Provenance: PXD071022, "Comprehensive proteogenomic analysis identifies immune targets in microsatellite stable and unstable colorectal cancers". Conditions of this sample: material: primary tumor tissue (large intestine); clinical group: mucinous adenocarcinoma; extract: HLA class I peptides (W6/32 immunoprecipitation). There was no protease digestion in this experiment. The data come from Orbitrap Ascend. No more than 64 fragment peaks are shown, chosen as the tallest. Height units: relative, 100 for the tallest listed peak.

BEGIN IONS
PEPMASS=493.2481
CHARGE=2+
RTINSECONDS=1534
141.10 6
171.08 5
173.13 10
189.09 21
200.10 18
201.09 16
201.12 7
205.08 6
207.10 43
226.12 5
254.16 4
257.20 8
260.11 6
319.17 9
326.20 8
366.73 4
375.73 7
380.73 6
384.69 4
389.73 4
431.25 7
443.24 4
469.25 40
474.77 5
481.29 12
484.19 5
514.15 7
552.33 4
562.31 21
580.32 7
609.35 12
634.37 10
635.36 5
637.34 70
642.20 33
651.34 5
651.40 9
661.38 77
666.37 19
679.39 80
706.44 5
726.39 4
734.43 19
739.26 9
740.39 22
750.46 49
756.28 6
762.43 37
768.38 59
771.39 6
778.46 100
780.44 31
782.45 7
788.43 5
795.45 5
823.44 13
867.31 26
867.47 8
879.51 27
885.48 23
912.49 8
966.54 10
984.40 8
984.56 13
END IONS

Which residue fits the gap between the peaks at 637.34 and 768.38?
Observed 131.04, residue mass 131.04, matched to methionine (M).

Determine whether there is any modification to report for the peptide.
Modifications to report: none.

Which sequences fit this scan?
RPTNPAMQA, high, 95%

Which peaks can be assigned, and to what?
200.10 (y2-H2O), 201.09 (y2-NH3), 254.16 (b2), 319.17 (b6++), 384.69 (b7++), 469.25 (b4), 609.35 (a6), 637.34 (b6), 740.39 (a7), 768.38 (b7)

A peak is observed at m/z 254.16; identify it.
m/z 254.16 = b2; the first 2 residues (RP), charge 1+.

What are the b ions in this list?
b2, b4, b6 and b7.

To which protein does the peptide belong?
Serine/threonine-protein kinase SIK2 (SIK2, Q9H0K1), residues 556 to 564.